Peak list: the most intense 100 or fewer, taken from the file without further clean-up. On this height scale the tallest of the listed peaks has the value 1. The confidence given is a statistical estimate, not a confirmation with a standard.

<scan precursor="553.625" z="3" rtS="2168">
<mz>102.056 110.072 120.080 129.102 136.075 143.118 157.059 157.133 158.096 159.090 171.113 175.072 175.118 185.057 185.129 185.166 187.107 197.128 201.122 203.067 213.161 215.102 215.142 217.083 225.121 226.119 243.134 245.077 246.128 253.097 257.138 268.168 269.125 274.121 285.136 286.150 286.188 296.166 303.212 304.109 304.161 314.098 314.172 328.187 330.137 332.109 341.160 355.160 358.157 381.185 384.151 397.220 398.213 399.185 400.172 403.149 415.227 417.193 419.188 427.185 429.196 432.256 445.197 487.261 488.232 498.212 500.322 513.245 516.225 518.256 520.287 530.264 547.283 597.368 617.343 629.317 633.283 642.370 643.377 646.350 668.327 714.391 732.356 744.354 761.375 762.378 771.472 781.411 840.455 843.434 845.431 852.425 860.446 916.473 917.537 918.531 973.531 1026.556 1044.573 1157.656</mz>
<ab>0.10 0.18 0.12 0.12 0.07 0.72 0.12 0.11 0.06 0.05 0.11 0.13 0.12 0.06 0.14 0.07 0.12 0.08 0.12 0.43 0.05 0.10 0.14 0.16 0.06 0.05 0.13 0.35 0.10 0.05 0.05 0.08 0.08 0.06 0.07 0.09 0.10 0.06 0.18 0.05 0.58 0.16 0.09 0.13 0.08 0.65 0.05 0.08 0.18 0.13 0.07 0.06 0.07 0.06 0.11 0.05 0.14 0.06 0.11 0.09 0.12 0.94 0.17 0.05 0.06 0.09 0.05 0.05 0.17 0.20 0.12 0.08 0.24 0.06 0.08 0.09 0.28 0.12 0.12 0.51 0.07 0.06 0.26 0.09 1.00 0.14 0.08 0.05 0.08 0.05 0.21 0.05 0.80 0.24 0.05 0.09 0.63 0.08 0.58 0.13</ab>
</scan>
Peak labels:
y6: 761.38
y3: 432.26
y7: 860.45
a2: 143.12
int(SDE): 332.11
y8: 973.53
y9: 1044.57
y5: 646.35
int(SD): 203.07
int(DE): 245.08
y4: 547.28
int(DEL): 358.16
y2: 303.21
int(SDE-H2O): 314.10
int(DE-CO): 217.08
y6 13C: 762.38
y3-NH3: 415.23
int(LA): 185.13
int(EL): 243.13
y10: 1157.66
y6^2: 381.19
int(LVD): 328.19
int(SD-CO): 175.07
int(DELA): 429.20
y1-H2O: 129.10
int(VD-CO): 187.11
int(LS): 201.12
int(LA-CO): 157.13
b2: 171.11
y2-NH3: 286.19
imm(E): 102.06
int(VD): 215.10
y6-NH3: 744.35
int(ELA): 314.17
int(ER): 286.15
y5-NH3: 629.32
b4-H2O: 355.16
y9-H2O: 1026.56
y4-NH3: 530.26
b7-H2O: 668.33
int(LV-CO): 185.17
int(SD-H2O): 185.06
int(EL-H2O): 225.12
int(LV): 213.16
b8-H2O: 781.41
y8^2: 487.26
Peptide matches:
1. GLSDELALVDVDERK	0.99
Formula: C70H119N19O27
Calculated monoisotopic mass: 1657.8523 Da
Share of listed intensity explained: 65%
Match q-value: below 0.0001
Organism: Oryctolagus cuniculus
Order not fixed by the main ion series: G1-L2, S3-E5, R14-K15

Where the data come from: The sample derives from Oryctolagus cuniculus cuniculus. Experimental condition: strain: paternal line R; material: spermatozoa. Digestion enzyme: trypsin. Acquisition instrument: TripleTOF 5600.